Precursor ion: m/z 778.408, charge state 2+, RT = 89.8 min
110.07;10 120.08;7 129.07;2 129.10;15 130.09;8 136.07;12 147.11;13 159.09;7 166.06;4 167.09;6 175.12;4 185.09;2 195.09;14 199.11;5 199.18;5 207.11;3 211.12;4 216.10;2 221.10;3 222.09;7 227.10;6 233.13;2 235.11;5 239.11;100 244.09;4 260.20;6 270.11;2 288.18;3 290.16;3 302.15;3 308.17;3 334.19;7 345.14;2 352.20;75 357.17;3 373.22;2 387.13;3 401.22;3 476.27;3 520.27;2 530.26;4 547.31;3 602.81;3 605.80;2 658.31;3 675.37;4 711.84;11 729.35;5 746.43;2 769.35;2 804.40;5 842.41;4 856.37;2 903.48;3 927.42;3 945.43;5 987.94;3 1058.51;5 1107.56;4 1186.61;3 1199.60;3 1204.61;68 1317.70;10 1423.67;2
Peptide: THLPGFVEQASELK (99%)
Monoisotopic mass: 1554.8042 Da
Explained intensity: 70%
Backbone bonds with an ion: 10 of 13
Species: Sparus aurata
Precursor neutral mass: 1554.801 Da
Stretches of unproven order: T1-H2, G5-F6, S11-E12
Peak assignments: immonium H = 110.07 | immonium F = 120.08 | y1-H2O = 129.10 | y1-NH3 = 130.09 | y1 = 147.11 | a2 = 211.12 | b2-H2O = 221.10 | b2 = 239.11 | y2 = 260.20 | int PGF = 302.15 | b3-H2O = 334.19 | b3 = 352.20 | int VEQ = 357.17 | int PGFV = 401.22 | y4 = 476.27 | int PGFVE = 530.26 | y5 = 547.31 | y11^2 = 602.81 | int PGFVEQ = 658.31 | y6 = 675.37 | y7 = 804.40 | y8 = 903.48 | y10 = 1107.56 | y11-H2O = 1186.61 | y11 = 1204.61 | y12 = 1317.70

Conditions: The sample was obtained from Sparus aurata. Experimental condition: material: skin mucus; treatment: hypoxia. Proteins were subjected to digestion with trypsin. Spectrometer: Q Exactive.